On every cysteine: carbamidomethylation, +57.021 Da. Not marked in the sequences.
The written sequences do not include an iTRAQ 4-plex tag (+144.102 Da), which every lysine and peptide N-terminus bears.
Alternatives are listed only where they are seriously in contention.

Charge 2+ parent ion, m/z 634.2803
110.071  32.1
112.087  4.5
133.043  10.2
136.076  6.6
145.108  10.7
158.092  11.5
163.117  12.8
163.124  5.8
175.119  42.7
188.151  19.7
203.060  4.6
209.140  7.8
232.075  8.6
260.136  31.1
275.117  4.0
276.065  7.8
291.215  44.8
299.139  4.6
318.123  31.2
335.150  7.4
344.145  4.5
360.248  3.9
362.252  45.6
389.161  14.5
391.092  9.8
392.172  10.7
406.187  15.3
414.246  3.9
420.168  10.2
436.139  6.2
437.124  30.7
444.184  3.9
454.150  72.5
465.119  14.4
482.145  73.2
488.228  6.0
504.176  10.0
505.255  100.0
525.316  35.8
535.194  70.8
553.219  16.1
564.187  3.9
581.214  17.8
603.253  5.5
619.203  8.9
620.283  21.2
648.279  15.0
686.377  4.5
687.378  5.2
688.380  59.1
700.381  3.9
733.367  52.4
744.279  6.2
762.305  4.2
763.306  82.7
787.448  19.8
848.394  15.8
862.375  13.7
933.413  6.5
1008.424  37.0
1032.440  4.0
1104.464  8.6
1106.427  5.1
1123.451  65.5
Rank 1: DCDLDVACR
Reliability: 0.99
Lower-ranked matches: nothing close
Molecular formula: C46[13C]3H82N15[15N]O19S2; Share of listed intensity explained: 49%; Bonds covered: 8 of 8
Peak assignments:
- 112.087: immonium R-NH3
- 133.043: immonium C(cam)
- 145.108: cleaved tag
- 158.092: y1-NH3
- 175.119: y1
- 232.075: int. AC
- 260.136: b1
- 276.065: int. CD
- 318.123: y2-NH3
- 335.150: y2
- 344.145: int. DLD
- 389.161: y3-NH3
- 392.172: a2
- 406.187: y3
- 420.168: b2
- 488.228: y4-NH3
- 504.176: int. CDLD
- 505.255: y4
- 535.194: b3
- 603.253: y5-NH3
- 620.283: y5
- 648.279: b4
- 733.367: y6
- 763.306: b5
- 848.394: y7
- 862.375: b6
- 933.413: b7
- 1008.424: y8

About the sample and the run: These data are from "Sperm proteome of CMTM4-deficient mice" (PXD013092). The sample originates from Mus musculus. Conditions of this sample: material: sperm; itraq mix: Cmtm4 knockout and wild type. Cleavage enzyme: trypsin. Instrument: Q Exactive.